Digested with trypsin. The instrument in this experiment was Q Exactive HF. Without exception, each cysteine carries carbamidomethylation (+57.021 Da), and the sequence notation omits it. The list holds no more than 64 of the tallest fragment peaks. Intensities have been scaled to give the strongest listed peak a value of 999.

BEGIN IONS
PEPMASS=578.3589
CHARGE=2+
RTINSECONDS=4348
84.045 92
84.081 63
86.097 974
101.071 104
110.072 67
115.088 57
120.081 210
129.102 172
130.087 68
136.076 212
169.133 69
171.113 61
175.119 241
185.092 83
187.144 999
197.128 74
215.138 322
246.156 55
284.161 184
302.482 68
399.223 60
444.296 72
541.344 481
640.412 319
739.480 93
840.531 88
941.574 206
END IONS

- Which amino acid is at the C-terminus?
  Arginine, R.

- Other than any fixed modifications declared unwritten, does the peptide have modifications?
  Nope.

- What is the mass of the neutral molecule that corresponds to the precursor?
  Using (m/z − 1.00728) × 2, the mass is 1154.703 Da.

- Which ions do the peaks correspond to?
  175.119 [y1 +R], 444.296 [y4 +VIG], 541.344 [y5 +P], 640.412 [y6 +V], 739.480 [y7 +V], 840.531 [y8 +T], 941.574 [y9 +T], 215.138 [b2 +TL], 197.128 [b2-H2O], 399.223 [b4-H2O], 187.144 [a2], 171.113 [int IG], 86.097 [Imm-L/I]

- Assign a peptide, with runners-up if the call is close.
  TLTTVVPVIGR [secure, 99%]

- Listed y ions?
  y1, y4, y5, y6, y7, y8 and y9.

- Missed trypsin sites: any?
  There are none.

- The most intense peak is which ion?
  Assignment for m/z 187.144: a2, i.e. the first 2 residues (TL), charge 1+, minus CO.

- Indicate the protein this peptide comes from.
  UDP-N-acetylmuramyl-tripeptide synthetase (murE, A0A147F6K2, Microbacterium testaceum), residues 317 to 327.